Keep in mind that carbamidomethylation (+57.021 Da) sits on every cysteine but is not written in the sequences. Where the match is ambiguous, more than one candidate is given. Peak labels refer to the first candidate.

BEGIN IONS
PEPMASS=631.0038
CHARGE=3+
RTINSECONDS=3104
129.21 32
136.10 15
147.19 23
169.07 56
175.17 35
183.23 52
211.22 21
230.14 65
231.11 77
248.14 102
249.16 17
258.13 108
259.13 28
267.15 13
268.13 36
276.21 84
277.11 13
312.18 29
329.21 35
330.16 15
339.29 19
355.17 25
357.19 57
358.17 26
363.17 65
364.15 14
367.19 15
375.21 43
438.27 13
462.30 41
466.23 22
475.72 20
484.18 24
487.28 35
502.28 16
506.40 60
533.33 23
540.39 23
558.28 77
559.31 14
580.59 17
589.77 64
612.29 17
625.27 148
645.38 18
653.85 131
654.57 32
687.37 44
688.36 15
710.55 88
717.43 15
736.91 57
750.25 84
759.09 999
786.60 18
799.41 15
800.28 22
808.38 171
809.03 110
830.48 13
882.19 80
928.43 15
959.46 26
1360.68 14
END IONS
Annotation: {"y1": 175.17, "a2": 248.14, "b2-H2O": 258.13, "b2": 276.21, "y3-NH3": 312.18, "y3": 329.21, "b3": 375.21, "y5": 487.28, "y14+++": 506.40, "y6": 558.28, "y6 isotope": 559.31, "y11++": 589.77, "parent-H2O+++": 625.27, "y12++": 653.85, "y7": 687.37, "y7 isotope": 688.36, "y13++": 710.55, "y14-H2O++ or y14-NH3++": 750.25, "y14++": 759.09, "y15++": 808.38, "y16++": 882.19}
ID: QFVPIKVEQIEAGTPGR with a sodium ion in place of a proton (+21.982 Da) (unlocalised)
Posterior probability: 90%
Protein: Thioredoxin reductase 1, cytoplasmic (TXNRD1, Q16881)
Organism: Homo sapiens
Observed mass: 1889.990 Da

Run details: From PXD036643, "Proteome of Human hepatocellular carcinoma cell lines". Species of origin: Homo sapiens. Proteomic profiling of nine commonly used hepatocellular carcinoma cell lines, with each cell line's digest fractionated by high-pH reversed-phase chromatography into six fractions and analysed by data-dependent LC-MS/MS. The aim is a proteome overview of the cell lines and a spectral library for DIA quantification. The runs here are the six fractions of one replicate of the HCCLM3 cell line. Sample conditions: run type: fraction series; strain: HCCLM3; material: cultured cells; health: hepatocellular carcinoma; medium: DMEM with 10% fetal bovine serum; extract: whole-cell lysate tryptic peptides, high-pH reversed-phase fractionated; fraction: 5. Proteins were proteolysed with trypsin. The fragmentation method was HCD, and the measurements were made on Q Exactive HF. MS2 resolution: low (0.5 m/z tolerance).